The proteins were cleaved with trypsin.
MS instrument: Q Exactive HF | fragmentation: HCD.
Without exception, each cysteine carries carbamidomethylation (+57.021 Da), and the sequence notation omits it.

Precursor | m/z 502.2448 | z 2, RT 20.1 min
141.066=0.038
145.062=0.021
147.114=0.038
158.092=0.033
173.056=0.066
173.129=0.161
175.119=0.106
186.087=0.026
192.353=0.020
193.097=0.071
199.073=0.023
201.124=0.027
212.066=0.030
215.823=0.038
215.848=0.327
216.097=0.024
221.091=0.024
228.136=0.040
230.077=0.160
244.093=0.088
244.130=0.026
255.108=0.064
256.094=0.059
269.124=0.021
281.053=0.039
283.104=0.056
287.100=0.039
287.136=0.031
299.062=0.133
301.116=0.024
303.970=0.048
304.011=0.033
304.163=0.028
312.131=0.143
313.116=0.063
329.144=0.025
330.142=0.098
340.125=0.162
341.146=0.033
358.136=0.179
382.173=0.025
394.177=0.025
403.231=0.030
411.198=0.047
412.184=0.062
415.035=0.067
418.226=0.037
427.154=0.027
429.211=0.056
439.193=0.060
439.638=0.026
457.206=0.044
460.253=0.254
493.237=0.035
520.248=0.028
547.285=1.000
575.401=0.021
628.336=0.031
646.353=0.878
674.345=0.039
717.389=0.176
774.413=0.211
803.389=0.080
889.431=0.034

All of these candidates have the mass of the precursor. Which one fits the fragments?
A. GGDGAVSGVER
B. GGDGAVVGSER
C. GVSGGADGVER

Choice A (GGDGAVSGVER). Series b and y, matched ions: 13 for A, 11 for B and 6 for C.

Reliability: 99%
Explained peaks: 145.06 is internal SG, 158.09 is y1-NH3, 173.06 is internal GD, 175.12 is y1, 212.07 is b3-H2O, 228.14 is internal GAV, 230.08 is b3, 244.09 is internal DGA, 244.13 is internal VSG, 287.10 is b4, 287.14 is y2-NH3, 301.12 is internal GDGA, 304.16 is y2, 330.14 is a5, 340.13 is b5-H2O, 358.14 is b5, 403.23 is y3, 429.21 is a6, 439.19 is b6-H2O, 457.21 is b6, 460.25 is y4, 493.24 is parent-H2O++, 547.29 is y5, 646.35 is y6, 717.39 is y7, 774.41 is y8, 889.43 is y9